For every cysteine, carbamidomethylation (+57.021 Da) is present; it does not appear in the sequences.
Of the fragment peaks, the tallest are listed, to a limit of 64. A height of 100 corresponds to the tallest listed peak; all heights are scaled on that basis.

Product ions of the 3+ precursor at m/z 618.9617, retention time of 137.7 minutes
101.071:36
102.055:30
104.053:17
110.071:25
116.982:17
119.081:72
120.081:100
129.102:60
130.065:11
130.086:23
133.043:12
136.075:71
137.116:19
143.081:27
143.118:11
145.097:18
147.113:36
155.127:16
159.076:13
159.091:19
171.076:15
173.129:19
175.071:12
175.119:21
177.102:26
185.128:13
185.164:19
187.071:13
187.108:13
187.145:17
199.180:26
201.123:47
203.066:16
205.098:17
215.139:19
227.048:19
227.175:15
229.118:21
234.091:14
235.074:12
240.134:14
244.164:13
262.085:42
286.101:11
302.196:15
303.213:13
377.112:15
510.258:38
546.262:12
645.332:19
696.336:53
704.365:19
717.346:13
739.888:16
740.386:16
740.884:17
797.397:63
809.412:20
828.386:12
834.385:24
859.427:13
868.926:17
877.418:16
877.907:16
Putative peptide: TCDALDKNQIWSFEK
Certainty: 0.99
Other possibilities: none in contention
Molecular formula: C81H123N21O27S | Theoretical neutral mass: 1853.8618 Da | Mass error: +0.8 ppm | Taxon: Homo sapiens | Precursor neutral mass: 1853.863 Da | Stretches of unproven order: L5-Q9, S12-E14
Peak labels: 147.11 -> y1 | 510.26 -> y4 | 696.34 -> y5 | 809.41 -> y6 | 704.37 -> y11(2+) | 739.89 -> y12(2+) | 797.40 -> y13(2+) | 877.42 -> y14(2+) | 262.09 -> b2 | 377.11 -> b3 | 129.10 -> y1-H2O | 130.09 -> y1-NH3 | 234.09 -> a2 | 101.07 -> Imm-Q | 102.06 -> Imm-E | 120.08 -> Imm-F | 133.04 -> Imm-C(cam) | 159.09 -> Imm-W | 740.39 -> y12(2+) iso1 | 740.88 -> y12(2+) iso2

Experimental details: The biological source of the sample is Homo sapiens. The sample: material: breast tumour tissue (FFPE) spiked with super-SILAC mix. Digestion enzyme: trypsin. How were the ions fragmented? By HCD.